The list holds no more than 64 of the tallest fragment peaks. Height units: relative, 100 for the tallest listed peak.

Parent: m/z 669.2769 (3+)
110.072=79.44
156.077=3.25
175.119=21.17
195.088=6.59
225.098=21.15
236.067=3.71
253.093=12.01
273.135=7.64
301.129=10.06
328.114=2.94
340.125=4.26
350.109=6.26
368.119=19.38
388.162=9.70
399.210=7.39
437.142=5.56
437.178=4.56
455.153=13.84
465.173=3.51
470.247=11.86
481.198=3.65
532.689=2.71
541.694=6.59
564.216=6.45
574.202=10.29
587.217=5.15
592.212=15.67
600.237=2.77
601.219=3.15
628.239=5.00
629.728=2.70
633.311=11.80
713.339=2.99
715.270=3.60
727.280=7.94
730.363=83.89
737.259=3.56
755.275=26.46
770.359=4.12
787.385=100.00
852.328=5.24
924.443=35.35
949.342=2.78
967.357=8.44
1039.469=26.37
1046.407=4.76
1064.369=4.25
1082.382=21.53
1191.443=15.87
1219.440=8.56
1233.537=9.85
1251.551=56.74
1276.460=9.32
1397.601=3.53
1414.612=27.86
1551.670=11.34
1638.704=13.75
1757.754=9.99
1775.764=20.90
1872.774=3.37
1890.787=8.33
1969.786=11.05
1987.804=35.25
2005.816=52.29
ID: DDHSHYPDDHGPYASHR
How sure: confident
Molecular formula: C85H112N28O30
Precursor error: -0.5 ppm
Matched intensity: 91%
Cleavages seen: 15 of 16
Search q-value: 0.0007
Observed mass: 2004.809 Da
Order not shown by the fragments: S15-H16
Annotated peaks:
175.119	y1
399.210	y3
470.247	y4
633.311	y5
730.363	y6
787.385	y7
924.443	y8
1039.469	y9
1251.551	y11
1414.612	y12
1551.670	y13
1638.704	y14
1775.764	y15
1890.787	y16
368.119	b3
455.153	b4
592.212	b5
755.275	b6
852.328	b7
967.357	b8
1082.382	b9
541.694	b9^2
1219.440	b10
1276.460	b11
713.339	y6-17
770.359	y7-17
1233.537	y11-18
1757.754	y15-18
1872.774	y16-18
350.109	b3-18
437.142	b4-18
574.202	b5-18
737.259	b6-18
949.342	b8-18
1064.369	b9-18
532.689	b9-18^2
601.219	b10-18^2
629.728	b11-18^2
340.125	a3
564.216	a5
727.280	a6
1191.443	a10
2005.816	p
195.088	internal-HG
225.098	internal-HS
253.093	internal-DH
273.135	internal-HY-28
301.129	internal-HY
328.114	internal-PDD
388.162	internal-SHY
465.173	internal-PDDH
110.072	Imm-H

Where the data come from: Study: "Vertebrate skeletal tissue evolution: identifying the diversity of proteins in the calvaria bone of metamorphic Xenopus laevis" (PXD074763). Sampled organism(s): Xenopus laevis. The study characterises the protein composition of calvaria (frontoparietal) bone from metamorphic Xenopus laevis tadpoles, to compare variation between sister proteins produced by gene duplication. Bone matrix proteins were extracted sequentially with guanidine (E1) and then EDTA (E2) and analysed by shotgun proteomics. Experimental condition: material: calvaria bone (frontoparietal); time: stage NF60 (metamorphic tadpole). Enzymatic digestion was performed using trypsin. Acquisition was done on Q Exactive HF-X. Fragments with a clear isotope pattern were recalculated as singly charged ions.